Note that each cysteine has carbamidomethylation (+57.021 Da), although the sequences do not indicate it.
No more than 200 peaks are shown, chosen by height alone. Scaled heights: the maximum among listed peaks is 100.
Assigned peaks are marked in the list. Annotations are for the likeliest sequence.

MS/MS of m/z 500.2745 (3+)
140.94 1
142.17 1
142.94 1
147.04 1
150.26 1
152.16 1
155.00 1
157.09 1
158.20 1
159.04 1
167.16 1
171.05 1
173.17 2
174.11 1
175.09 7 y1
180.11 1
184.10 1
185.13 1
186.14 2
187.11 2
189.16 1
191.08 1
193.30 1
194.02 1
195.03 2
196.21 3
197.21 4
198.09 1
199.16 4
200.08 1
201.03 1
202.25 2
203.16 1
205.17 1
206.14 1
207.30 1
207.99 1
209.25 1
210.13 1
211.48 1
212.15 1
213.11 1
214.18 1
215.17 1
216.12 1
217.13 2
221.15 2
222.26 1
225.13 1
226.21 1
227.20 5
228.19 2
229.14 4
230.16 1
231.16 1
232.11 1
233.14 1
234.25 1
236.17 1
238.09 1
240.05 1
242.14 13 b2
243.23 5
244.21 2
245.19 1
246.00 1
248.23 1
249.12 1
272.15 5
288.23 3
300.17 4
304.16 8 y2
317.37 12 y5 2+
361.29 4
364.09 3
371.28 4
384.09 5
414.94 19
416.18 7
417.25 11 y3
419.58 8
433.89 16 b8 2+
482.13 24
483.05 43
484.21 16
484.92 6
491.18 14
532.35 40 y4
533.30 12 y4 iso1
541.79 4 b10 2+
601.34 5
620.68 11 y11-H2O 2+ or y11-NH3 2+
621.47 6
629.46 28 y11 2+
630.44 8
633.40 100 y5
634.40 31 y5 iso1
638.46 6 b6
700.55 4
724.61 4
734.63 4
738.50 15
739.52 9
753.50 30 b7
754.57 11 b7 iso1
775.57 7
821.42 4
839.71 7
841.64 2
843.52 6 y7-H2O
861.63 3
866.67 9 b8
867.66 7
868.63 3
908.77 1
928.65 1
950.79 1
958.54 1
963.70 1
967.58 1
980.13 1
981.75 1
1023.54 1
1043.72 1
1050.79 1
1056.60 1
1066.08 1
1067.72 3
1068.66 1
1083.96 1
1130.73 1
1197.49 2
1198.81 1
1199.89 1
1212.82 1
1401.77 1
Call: LKPAIDDITDLER
P(correct): 99%
Mods: none
Molecular formula: C65H111N17O23
Theoretical neutral mass: 1497.8039 Da
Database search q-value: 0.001
Precursor neutral mass: 1497.802 Da

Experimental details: Origin (species): Populus tremula x Populus alba. The study asks whether poplar LYM2 paralogs and PcLYM2-2 splice variants are made as proteins and bind chitin. Leaf protein extracts of soil-grown grey poplar were enriched on chitin magnetic beads, and the pull-downs were separated by SDS-PAGE, digested in-gel and analysed by LC-MS/MS; there is no control group. Recorded for this sample: strain: INRA 717-1B4; material: leaf; extract: chitin bead affinity pull-down, SDS-PAGE gel slice in-gel tryptic digest. Digestion was done with trypsin. The peptides were measured on LTQ Orbitrap Velos. Fragment masses are of low resolution, good to about 0.5 m/z.